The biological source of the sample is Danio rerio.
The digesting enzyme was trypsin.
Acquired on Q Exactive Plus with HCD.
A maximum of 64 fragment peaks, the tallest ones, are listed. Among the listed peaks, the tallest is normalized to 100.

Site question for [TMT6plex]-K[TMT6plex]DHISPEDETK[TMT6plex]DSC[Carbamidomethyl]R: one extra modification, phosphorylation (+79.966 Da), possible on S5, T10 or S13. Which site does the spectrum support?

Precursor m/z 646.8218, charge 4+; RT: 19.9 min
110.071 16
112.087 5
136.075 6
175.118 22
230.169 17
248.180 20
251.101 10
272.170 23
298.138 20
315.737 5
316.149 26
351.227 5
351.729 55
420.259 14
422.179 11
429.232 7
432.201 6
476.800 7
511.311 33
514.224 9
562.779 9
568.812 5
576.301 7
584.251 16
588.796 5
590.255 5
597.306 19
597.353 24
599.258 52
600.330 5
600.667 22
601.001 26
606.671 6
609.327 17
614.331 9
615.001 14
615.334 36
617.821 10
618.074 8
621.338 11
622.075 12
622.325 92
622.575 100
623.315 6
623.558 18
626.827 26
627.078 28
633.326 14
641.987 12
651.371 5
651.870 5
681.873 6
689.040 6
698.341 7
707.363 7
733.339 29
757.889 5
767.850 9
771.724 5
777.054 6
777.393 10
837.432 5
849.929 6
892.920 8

Looking at y7++ at 562.779 and y10++ at 733.339, the match is with S5, not with T10. The observation of y3+ at 422.179, y7++ at 562.779 and y10++ at 733.339 is consistent with S5 and inconsistent with S13. S5 bears the modification, and the peptide is [TMT6plex]-K[TMT6plex]DHIS[Phospho]PEDETK[TMT6plex]DSC[Carbamidomethyl]R.

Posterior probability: 99%
Explained peaks: prec-H3PO4++++ isotope 622.575 | prec-H3PO4++++ 622.325 | b2++ 351.729 | b5-H3PO4++ 511.311 | y10++ 733.339 | y1+ 175.118 | whole tag 230.169 | imm H 110.071 | b3++ 420.259 | y3+ 422.179 | y7++ 562.779 | y11-H3PO4++ 767.850 | y13-H3PO4++ 892.920 | b4++ 476.800 | b8-H3PO4++ 681.873 | imm R-NH3 112.087